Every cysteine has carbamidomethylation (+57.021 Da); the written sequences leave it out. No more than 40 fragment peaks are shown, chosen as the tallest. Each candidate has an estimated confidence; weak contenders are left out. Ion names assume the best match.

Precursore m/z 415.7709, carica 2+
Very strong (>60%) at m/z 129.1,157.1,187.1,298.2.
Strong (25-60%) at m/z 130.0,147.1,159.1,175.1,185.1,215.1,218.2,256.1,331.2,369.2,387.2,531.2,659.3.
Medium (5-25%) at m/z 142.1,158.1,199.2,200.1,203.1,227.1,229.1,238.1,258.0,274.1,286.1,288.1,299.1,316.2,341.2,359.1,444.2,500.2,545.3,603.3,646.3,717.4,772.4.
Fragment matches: 147.1 [y1], 218.2 [y2], 331.2 [y3], 444.2 [y4], 545.3 [y5], 646.3 [y6], 717.4 [y7], 185.1 [b2], 286.1 [b3], 387.2 [b4], 500.2 [b5], 129.1 [y1-H2O], 369.2 [b4-H2O], 157.1 [a2], 359.1 [y7 2+ or a4]
Leading candidate: IATTLIAK (firm)
Mods: none
Formula: C38H71N9O11
Protein's organism: Escherichia coli
Order taken from the database: none

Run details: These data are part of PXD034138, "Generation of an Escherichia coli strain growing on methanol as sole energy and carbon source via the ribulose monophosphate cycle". In terms of species, the sample is from Escherichia coli. Recorded for this sample: material: cells. Digested with trypsin. Acquired on Orbitrap Fusion Lumos. Fragment tolerance: 0.5 m/z.